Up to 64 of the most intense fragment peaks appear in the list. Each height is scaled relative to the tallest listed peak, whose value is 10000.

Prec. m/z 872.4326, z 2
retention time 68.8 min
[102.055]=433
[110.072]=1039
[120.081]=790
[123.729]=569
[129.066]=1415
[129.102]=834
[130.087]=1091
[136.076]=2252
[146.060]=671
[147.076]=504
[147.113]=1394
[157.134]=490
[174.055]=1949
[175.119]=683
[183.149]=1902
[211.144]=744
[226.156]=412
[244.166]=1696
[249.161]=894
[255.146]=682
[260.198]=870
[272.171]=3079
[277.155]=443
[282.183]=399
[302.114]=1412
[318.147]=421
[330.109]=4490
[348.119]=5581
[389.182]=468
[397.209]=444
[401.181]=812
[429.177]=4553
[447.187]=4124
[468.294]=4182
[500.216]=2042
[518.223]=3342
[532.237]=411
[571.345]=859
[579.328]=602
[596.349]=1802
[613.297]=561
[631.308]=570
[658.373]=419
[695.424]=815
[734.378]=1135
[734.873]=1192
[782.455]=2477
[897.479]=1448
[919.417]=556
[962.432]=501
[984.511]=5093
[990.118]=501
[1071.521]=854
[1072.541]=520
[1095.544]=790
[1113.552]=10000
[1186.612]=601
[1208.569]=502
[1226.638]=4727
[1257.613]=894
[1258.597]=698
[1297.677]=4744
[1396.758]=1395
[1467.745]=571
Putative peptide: EW[+31.9898]VAIESDSVQPVPR
How sure: 90%
Chemical formula: C76H118N20O27
Precursor mass error: +1.8 ppm
Intensity explained: 66%
Cleavages seen: 12 of 14
Species: Homo sapiens
Neutral mass: 1742.851 Da
Ion assignments: 1113.55 = y10, 348.12 = b2, 984.51 = y9, 1297.68 = y12, 1226.64 = y11, 429.18 = b3-H2O, 330.11 = b2-H2O, 468.29 = y4, 447.19 = b3, 518.22 = b4, 272.17 = y2, 782.46 = y7, 500.22 = b4-H2O, 596.35 = y5, 897.48 = y8, 695.42 = y6, 1095.54 = y10-H2O, 175.12 = y1, 255.15 = y2-NH3, 579.33 = y5-NH3, 631.31 = b5, 613.30 = b5-H2O, 389.18 = int. W[+31.9898]VA, 102.06 = a1, 318.15 = int. W[+31.9898]V

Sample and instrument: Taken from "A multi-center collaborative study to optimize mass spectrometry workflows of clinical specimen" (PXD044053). Sample from Homo sapiens. Digestion enzyme: trypsin. For these spectra the fragmentation method was HCD.